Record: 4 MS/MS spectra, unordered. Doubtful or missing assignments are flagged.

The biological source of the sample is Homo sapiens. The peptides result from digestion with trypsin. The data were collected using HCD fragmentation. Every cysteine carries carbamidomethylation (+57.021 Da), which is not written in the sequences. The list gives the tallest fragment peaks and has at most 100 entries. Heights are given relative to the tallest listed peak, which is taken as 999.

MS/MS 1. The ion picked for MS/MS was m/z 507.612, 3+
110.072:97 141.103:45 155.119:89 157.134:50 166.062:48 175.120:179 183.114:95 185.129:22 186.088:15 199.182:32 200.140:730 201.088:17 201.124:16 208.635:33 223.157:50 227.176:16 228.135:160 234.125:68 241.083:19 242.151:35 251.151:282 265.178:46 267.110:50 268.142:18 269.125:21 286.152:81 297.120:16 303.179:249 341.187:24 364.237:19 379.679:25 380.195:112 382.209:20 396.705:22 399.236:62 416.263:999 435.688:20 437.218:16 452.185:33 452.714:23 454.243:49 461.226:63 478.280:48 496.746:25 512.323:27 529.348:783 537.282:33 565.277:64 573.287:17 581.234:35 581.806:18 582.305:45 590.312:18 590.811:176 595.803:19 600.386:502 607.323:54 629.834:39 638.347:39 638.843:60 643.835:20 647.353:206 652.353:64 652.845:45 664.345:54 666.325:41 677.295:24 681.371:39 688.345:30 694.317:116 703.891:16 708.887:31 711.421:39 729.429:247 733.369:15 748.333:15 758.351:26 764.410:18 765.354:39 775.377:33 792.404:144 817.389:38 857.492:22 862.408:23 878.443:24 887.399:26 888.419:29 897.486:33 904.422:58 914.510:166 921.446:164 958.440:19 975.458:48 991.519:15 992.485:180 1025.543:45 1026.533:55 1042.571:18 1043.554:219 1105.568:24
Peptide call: NILHQ[Deamidated]GQEAILQR (very high, 99%)
Protein match: m7GpppX diphosphatase (DCPS, Q96C86)
Position in protein: 243-255
Taxon: Homo sapiens
Residues whose order the peaks leave open: none
Assigned peaks: 175.120 -> y(1) +R, 303.179 -> y(2) +Q, 416.263 -> y(3) +L, 208.635 -> y(3)++, 529.348 -> y(4) +I, 265.178 -> y(4)++, 600.386 -> y(5) +A, 729.429 -> y(6) +E, 857.492 -> y(7) +Q, 914.510 -> y(8) +G, 1043.554 -> y(9) +Q[Deamidated], 590.811 -> y(10)++ +H, 647.353 -> y(11)++ +L, 703.891 -> y(12)++ +I, 228.135 -> b(2) +NI, 478.280 -> b(4) +LH, 607.323 -> b(5) +Q[Deamidated], 664.345 -> b(6) +G, 792.404 -> b(7) +Q, 396.705 -> b(7)++, 921.446 -> b(8) +E, 461.226 -> b(8)++, 992.485 -> b(9) +A, 496.746 -> b(9)++, 1105.568 -> b(10) +I, 286.152 -> y(2)-NH3, 399.236 -> y(3)-NH3, 512.323 -> y(4)-NH3, 711.421 -> y(6)-H2O, 897.486 -> y(8)-NH3, 1025.543 -> y(9)-H2O, 1026.533 -> y(9)-NH3, 581.806 -> y(10)-H2O++, 638.347 -> y(11)-H2O++, 638.843 -> y(11)-NH3++, 775.377 -> b(7)-NH3, 904.422 -> b(8)-NH3, 452.714 -> b(8)-NH3++, 975.458 -> b(9)-NH3, 200.140 -> a(2), 764.410 -> a(7), 157.134 -> int AI-CO, 185.129 -> int AI, 186.088 -> int GQ, 199.182 -> int IL-CO, 201.088 -> int EA, 223.157 -> int LH-CO, 227.176 -> int IL, 242.151 -> int LQ, 251.151 -> int LH, 267.110 -> int HQ[Deamidated], 364.237 -> int ILH, 380.195 -> int LHQ[Deamidated], 437.218 -> int LHQ[Deamidated]G, 110.072 -> imm. H

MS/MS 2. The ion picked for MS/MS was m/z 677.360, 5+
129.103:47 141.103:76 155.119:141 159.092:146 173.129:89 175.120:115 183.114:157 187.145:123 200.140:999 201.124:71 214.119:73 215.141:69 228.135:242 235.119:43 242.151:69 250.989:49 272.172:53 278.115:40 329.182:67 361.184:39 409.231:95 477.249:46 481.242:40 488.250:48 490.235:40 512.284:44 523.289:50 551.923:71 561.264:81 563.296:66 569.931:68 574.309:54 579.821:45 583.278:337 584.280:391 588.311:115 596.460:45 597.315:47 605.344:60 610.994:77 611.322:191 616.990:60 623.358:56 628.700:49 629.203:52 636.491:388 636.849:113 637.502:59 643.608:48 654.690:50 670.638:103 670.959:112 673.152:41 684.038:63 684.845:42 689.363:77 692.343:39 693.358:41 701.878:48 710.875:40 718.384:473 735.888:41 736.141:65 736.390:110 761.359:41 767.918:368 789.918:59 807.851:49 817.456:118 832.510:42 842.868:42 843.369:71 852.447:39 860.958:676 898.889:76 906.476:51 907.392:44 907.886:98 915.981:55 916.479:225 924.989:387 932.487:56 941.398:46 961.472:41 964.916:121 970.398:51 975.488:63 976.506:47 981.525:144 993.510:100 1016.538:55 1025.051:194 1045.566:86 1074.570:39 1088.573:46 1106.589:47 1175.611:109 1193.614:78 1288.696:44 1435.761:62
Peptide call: NITLPHLESQSLSIQWVYNILDKKAEADR as its M+1 isotope (low, 55%); or NITLPHLESQ[Deamidated]SLSIQWVYNILDKKAEADR (very low, 35%)
Protein match: m7GpppX diphosphatase (DCPS, Q96C86)
Position in protein: 160-188
Taxon: Homo sapiens
Assigned peaks under the best match: 175.120 -> y(1) +R, 361.184 -> y(3) +AD, 490.235 -> y(4) +E, 561.264 -> y(5) +A, 689.363 -> y(6) +K, 817.456 -> y(7) +K, 409.231 -> y(7)++, 932.487 -> y(8) +D, 1045.566 -> y(9) +L, 523.289 -> y(9)++, 579.821 -> y(10)++ +I, 636.849 -> y(11)++ +N, 1435.761 -> y(12) +Y, 718.384 -> y(12)++, 767.918 -> y(13)++ +V, 512.284 -> y(13)+++, 860.958 -> y(14)++ +W, 574.309 -> y(14)+++, 924.989 -> y(15)++ +Q, 616.990 -> y(15)+++, 981.525 -> y(16)++ +I, 654.690 -> y(16)+++, 1025.051 -> y(17)++ +S, 228.135 -> b(2) +NI, 329.182 -> b(3) +T, 710.875 -> b(13)++, 852.447 -> y(14)-NH3++, 916.479 -> y(15)-NH3++, 1016.538 -> y(17)-NH3++, 701.878 -> b(13)-H2O++, 915.981 -> b(16)-NH3++, 200.140 -> a(2), 173.129 -> int SL-CO, 183.114 -> int SL-H2O, 187.145 -> int IT-CO, 201.124 -> int SL, 215.141 -> int IT, 235.119 -> int PH, 242.151 -> int IQ, 278.115 -> int YN, 477.249 -> int PHLE, 692.343 -> int PHLESQ, 159.092 -> imm. W

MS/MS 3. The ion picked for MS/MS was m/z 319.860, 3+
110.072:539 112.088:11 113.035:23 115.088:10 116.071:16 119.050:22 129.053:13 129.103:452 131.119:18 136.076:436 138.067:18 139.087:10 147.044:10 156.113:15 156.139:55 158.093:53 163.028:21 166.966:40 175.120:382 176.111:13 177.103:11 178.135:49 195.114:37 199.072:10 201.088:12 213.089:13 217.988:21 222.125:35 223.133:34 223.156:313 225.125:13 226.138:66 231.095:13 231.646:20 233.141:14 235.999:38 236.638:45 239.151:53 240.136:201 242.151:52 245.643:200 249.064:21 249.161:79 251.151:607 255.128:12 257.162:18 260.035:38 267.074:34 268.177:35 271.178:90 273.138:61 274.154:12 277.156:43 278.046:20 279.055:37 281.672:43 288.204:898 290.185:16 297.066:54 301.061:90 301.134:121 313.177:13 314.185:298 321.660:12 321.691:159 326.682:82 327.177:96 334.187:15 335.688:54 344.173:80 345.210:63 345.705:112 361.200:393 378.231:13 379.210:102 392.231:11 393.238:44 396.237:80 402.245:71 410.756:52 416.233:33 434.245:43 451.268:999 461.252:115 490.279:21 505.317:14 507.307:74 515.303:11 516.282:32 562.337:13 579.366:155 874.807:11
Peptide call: HLQKYLR (very high, 99%)
Protein match: m7GpppX diphosphatase (DCPS, Q96C86)
Position in protein: 139-145
Taxon: Homo sapiens
Residues whose order the peaks leave open: none
Assigned peaks: 175.120 -> y(1) +R, 288.204 -> y(2) +L, 451.268 -> y(3) +Y, 226.138 -> y(3)++, 579.366 -> y(4) +K, 290.185 -> y(4)++, 410.756 -> y(6)++ +LQ, 251.151 -> b(2) +HL, 379.210 -> b(3) +Q, 507.307 -> b(4) +K, 335.688 -> b(5)++ +Y, 392.231 -> b(6)++ +L, 158.093 -> y(1)-NH3, 271.178 -> y(2)-NH3, 434.245 -> y(3)-NH3, 562.337 -> y(4)-NH3, 281.672 -> y(4)-NH3++, 345.705 -> y(5)-NH3++, 402.245 -> y(6)-NH3++, 233.141 -> b(2)-H2O, 361.200 -> b(3)-H2O, 490.279 -> b(4)-NH3, 245.643 -> b(4)-NH3++, 326.682 -> b(5)-H2O++, 327.177 -> b(5)-NH3++, 223.156 -> a(2), 314.185 -> precursor-NH3+++, 242.151 -> int LQ, 249.161 -> int YL-CO, 257.162 -> int QK, 277.156 -> int YL, 110.072 -> imm. H, 112.088 -> imm. R-NH3, 136.076 -> imm. Y

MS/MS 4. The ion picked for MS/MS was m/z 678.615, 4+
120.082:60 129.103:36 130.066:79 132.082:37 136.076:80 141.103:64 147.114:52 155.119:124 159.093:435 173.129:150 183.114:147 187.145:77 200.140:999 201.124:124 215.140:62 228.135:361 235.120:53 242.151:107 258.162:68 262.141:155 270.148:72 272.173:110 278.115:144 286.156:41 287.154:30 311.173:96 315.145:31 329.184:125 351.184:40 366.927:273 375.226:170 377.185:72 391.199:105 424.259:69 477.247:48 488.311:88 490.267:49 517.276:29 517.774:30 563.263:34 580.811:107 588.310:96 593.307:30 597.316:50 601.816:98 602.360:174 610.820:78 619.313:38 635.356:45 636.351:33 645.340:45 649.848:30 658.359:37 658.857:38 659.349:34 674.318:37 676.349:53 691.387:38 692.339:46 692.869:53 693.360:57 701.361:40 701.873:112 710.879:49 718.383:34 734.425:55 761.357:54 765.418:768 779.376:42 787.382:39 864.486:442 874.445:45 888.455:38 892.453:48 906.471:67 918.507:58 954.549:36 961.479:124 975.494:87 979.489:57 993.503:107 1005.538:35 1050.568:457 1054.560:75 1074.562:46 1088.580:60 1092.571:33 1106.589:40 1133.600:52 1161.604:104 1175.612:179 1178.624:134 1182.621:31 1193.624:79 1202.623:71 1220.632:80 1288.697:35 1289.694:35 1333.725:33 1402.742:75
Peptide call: NITLPHLESQSLSIQWVYNILDK (very high, 99%)
Protein match: m7GpppX diphosphatase (DCPS, Q96C86)
Position in protein: 160-182
Taxon: Homo sapiens
Residues whose order the peaks leave open: N1-I2, L4-E8, Y18-N19
Assigned peaks: 147.114 -> y(1) +K, 262.141 -> y(2) +D, 375.226 -> y(3) +L, 488.311 -> y(4) +I, 765.418 -> y(6) +YN, 864.486 -> y(7) +V, 1050.568 -> y(8) +W, 1178.624 -> y(9) +Q, 228.135 -> b(2) +NI, 329.184 -> b(3) +T, 918.507 -> b(8), 1005.538 -> b(9) +S, 1133.600 -> b(10) +Q, 1220.632 -> b(11) +S, 610.820 -> b(11)++, 1333.725 -> b(12) +L, 710.879 -> b(13)++ +S, 129.103 -> y(1)-H2O, 517.276 -> y(8)-NH3++, 1161.604 -> y(9)-NH3, 580.811 -> y(9)-H2O++, 311.173 -> b(3)-H2O, 424.259 -> b(4)-H2O, 659.349 -> b(6)-NH3, 1202.623 -> b(11)-H2O, 601.816 -> b(11)-H2O++, 1402.742 -> b(13)-H2O, 701.873 -> b(13)-H2O++, 200.140 -> a(2), 173.129 -> int SL-CO, 183.114 -> int SL-H2O, 187.145 -> int IT-CO, 201.124 -> int SL, 215.140 -> int IT, 235.120 -> int PH, 242.151 -> int IQ, 258.162 -> int WV-CO, 278.115 -> int YN, 286.156 -> int WV, 287.154 -> int QW-CO, 315.145 -> int QW, 377.185 -> int VYN, 391.199 -> int YNI, 477.247 -> int PHLE, 490.267 -> int VYNI, 563.263 -> int WVYN, 692.339 -> int PHLESQ, 136.076 -> imm. Y, 159.093 -> imm. W, 517.774 -> y(8)-NH3++ 13C